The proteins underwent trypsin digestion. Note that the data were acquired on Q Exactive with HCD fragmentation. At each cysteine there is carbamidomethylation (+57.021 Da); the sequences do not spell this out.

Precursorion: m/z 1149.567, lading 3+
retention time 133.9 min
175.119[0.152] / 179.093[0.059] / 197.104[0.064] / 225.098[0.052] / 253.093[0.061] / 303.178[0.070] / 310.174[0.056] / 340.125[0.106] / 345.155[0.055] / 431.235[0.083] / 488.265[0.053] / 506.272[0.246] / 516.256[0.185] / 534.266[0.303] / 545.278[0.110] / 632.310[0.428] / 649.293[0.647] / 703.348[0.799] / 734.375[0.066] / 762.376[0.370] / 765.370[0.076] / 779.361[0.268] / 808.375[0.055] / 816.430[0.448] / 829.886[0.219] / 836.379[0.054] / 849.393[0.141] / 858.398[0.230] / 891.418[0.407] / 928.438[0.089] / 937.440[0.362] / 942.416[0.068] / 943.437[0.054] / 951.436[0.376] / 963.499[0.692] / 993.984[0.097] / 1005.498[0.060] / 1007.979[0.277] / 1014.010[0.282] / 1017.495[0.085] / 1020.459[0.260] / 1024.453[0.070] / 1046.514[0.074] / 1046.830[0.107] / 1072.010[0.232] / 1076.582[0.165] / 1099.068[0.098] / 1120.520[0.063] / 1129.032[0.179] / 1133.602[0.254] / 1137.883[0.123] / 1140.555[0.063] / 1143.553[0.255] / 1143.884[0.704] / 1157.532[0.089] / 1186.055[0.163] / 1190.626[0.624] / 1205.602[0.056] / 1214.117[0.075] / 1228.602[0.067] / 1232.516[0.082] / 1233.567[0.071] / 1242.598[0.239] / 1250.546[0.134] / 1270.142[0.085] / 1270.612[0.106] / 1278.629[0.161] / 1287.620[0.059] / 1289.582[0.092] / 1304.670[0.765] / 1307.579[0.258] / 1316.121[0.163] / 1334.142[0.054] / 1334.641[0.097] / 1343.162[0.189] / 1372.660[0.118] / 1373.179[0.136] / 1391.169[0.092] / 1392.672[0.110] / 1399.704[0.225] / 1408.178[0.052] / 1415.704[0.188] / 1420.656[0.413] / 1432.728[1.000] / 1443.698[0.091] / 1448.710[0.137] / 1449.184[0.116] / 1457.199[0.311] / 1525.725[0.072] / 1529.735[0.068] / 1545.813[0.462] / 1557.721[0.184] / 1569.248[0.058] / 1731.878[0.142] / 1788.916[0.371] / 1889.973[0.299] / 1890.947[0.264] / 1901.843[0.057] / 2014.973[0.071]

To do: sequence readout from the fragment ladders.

Precursor record: m/z 1149.567 | charge 3+ | neutral mass 3445.679 Da.

Start at 19.018 (water plus a proton) and follow the y series from the C-terminus:
y1 175.119: +156.101 = R
y2 303.178: +128.059 = Q
y3 431.235: +128.057 = Q
y4 545.278: +114.043 = N
y5 632.310: +87.032 = S
y6 703.348: +71.038 = A
y7 816.430: +113.082 = L/I
y8 963.499: +147.069 = F
y9 1076.582: +113.083 = L/I
y10 1133.602: +57.020 = G
y11 1190.626: +57.024 = G
y12 1304.670: +114.044 = N
y13 1432.728: +128.058 = Q
y14 1545.813: +113.085 = L/I
y15 1731.878: +186.065 = W
y16 1788.916: +57.038 = G
y17 1889.973: +101.057 = T
Spacing between the final y ion and MH+: 1556.71 = an unresolved gap

b fragments, read from the N-terminus, starting with one proton (1.007):
b(n) 310.174: +309.167 = an unresolved gap
b(n) 534.266: +224.092 = a gap that could be H + S
b(n) 649.293: +115.027 = D
b(n) 762.376: +113.083 = L/I
b(n) 891.418: +129.042 = E
b(n) 1020.459: +129.041 = E
b(n) 1250.546: +230.087 = a gap that could be E + T
b(n) 1307.579: +57.033 = G
b(n) 1420.656: +113.077 = L/I
b(n) 1557.721: +137.065 = H
b(n) 2014.973: +457.252 = an unresolved gap

Sequence with mass gaps: <gap 309.167><gap 224.092>DLEE<gap 230.087>GLHTGWLQNGGLFLASNQQR. Mass does not tell L from I, so L stands for either.

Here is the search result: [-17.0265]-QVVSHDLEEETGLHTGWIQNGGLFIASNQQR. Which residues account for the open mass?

[-17.0265]-QVV accounts for the 309.167 gap (calc. 309.169).
SH accounts for the 224.092 gap (calc. 224.091).
ET accounts for the 230.087 gap (calc. 230.090).
The whole peptide comes to 3445.665 Da, against 3445.679 measured.

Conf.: almost certain
Marked peaks: [(1432.728, "y13"), (703.348, "y6"), (1304.670, "y12"), (1143.884, "parent-NH3+++"), (963.499, "y8"), (649.293, "b6"), (1190.626, "y11"), (1545.813, "y14"), (816.430, "y7"), (632.310, "y5"), (1420.656, "b13"), (891.418, "b8"), (951.436, "b17++"), (1788.916, "y16"), (762.376, "b7"), (1457.199, "y26++"), (534.266, "b5"), (1889.973, "y17"), (1014.010, "y18++"), (1007.979, "b18++"), (779.361, "b14++"), (1020.459, "b9"), (1307.579, "b12"), (1143.553, "parent-H2O+++"), (1133.602, "y10"), (506.272, "a5"), (1242.598, "b23++"), (1072.010, "b19++"), (858.398, "b16++"), (1399.704, "y25++"), (829.886, "b15++"), (1343.162, "y24++"), (1415.704, "y13-NH3"), (516.256, "b5-H2O"), (1557.721, "b14"), (1129.032, "b20++"), (1076.582, "y9"), (1186.055, "b22++"), (1316.121, "b24++"), (1278.629, "y23++"), (175.119, "y1"), (1731.878, "y15"), (849.393, "b16-H2O++"), (1448.710, "y26-NH3++"), (1250.546, "b11"), (1372.660, "b25++"), (545.278, "y4"), (340.125, "int. SHD"), (1099.068, "y20++"), (1334.641, "y24-NH3++"), (1391.169, "y25-NH3++"), (1157.532, "b21++"), (431.235, "y3"), (1214.117, "y22++"), (1525.725, "y27++"), (2014.973, "b18"), (303.178, "y2"), (197.104, "int. SH-CO"), (1120.520, "b20-NH3++"), (253.093, "int. HD"), (1005.498, "y18-NH3++"), (1569.248, "y28++"), (1901.843, "b17"), (1205.602, "y22-NH3++"), (310.174, "b3"), (345.155, "int. TGW"), (1334.142, "y24-H2O++"), (225.098, "int. SH"), (1408.178, "b26++")]